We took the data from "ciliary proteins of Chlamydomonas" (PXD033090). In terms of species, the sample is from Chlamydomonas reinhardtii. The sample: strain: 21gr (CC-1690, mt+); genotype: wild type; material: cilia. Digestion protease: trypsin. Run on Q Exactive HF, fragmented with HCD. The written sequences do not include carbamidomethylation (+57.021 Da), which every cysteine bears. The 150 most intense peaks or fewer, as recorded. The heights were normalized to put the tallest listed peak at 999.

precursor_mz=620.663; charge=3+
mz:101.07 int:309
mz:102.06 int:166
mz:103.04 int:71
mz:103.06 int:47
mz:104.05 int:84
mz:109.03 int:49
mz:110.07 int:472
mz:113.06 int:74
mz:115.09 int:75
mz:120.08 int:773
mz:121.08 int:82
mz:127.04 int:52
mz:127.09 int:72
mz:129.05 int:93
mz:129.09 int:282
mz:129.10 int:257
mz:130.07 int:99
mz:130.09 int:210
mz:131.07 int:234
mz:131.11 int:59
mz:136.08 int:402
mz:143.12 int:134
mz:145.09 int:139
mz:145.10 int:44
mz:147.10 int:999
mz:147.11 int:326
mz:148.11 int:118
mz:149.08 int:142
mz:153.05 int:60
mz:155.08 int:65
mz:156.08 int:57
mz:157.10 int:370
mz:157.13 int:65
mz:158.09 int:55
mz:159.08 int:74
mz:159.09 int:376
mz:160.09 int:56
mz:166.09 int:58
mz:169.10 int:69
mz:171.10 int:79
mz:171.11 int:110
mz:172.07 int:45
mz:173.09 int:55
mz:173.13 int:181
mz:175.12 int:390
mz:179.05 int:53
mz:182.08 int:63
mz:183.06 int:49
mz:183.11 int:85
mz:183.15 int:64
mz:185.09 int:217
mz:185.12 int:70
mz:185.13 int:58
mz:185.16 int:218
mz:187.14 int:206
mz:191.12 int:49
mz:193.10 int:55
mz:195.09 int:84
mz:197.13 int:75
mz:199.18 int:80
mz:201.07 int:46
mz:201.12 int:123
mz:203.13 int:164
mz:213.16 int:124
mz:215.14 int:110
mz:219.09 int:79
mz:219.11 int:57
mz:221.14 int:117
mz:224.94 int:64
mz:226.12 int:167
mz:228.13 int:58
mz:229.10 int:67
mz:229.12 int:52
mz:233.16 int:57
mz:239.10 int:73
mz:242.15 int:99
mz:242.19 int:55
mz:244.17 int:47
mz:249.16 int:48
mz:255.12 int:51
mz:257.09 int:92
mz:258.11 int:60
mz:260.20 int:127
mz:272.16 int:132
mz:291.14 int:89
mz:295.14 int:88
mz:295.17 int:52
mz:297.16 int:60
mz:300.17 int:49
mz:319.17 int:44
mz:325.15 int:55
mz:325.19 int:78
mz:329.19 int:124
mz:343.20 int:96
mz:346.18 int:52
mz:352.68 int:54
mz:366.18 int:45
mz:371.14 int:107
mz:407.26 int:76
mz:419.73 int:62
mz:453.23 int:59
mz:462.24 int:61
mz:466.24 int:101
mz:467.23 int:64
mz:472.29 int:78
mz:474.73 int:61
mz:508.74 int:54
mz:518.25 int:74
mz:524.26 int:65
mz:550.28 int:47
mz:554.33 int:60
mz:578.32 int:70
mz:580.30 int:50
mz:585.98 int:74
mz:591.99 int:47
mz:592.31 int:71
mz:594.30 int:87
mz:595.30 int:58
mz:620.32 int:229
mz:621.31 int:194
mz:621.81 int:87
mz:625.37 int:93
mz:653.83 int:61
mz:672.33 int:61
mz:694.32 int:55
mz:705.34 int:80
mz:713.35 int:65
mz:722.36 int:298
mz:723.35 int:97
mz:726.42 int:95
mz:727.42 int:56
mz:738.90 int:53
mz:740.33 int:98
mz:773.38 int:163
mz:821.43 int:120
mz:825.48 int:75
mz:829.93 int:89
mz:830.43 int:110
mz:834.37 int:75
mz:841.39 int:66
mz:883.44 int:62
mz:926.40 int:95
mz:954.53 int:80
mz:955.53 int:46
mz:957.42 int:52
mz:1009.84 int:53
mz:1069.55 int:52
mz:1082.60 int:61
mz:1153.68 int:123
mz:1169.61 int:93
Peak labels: 147.11 y1 +K, 260.20 y2 +I, 407.26 y3 +F, 554.33 y4 +F, 625.37 y5 +A, 726.42 y6 +T, 825.48 y7 +V, 954.53 y8 +E, 1082.60 y10 +GA, 1169.61 y11 +S, 738.90 y14^2+ +LGH, 185.09 b2 +SP, 346.18 b7^2+, 518.25 b11^2+, 653.83 b14^2+ +VTA, 129.10 y1-H2O, 130.09 y1-NH3, 242.19 y2-H2O, 829.93 y16-NH3^2+, 295.14 b3-H2O, 366.18 b4-H2O, 157.10 a2, 242.15 internal ALG, 258.11 internal GAE, 297.16 internal PQA, 101.07 imm Q, 102.06 imm E, 110.07 imm H, 120.08 imm F, 121.08 imm F iso1, 727.42 y6 iso1, 830.43 y16-NH3^2+ iso1, 955.53 y8 iso1
Suggested sequence: SPQALGHSGAEVTAFFIK
How sure: 99%
Alternatives: none
Modified residues: none; Calculated mass: 1858.9577 Da; Precursor neutral mass: 1858.967 Da